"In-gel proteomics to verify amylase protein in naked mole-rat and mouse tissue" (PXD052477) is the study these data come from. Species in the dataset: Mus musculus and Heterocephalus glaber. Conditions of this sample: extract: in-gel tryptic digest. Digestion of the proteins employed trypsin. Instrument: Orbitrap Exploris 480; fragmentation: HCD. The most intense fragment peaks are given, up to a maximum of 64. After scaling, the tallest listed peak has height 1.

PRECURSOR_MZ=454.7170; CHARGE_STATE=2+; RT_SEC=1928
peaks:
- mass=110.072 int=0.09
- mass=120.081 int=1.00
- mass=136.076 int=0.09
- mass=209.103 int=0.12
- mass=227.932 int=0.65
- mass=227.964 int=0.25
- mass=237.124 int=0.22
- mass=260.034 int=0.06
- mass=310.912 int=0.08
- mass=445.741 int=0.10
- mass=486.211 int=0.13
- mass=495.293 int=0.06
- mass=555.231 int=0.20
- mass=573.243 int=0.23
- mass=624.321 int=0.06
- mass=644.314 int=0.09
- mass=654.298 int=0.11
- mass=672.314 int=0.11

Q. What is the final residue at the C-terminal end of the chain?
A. Alanine [A].

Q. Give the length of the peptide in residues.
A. The peptide is 9 residues long.

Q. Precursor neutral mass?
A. Neutral mass: 907.419 Da; formula: (m/z − 1.00728) × 2.

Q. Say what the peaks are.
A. y2 +FA = 237.124; b2 +AH = 209.103; b5 +GGY = 486.211; b6 +S = 573.243; b7 +V = 672.314; b6-H2O = 555.231; b7-H2O = 654.298; a7 = 644.314; imm(H) = 110.072; imm(F) = 120.081; imm(Y) = 136.076

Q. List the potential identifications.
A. AHGGYSVFA
Estimated confidence: 0.99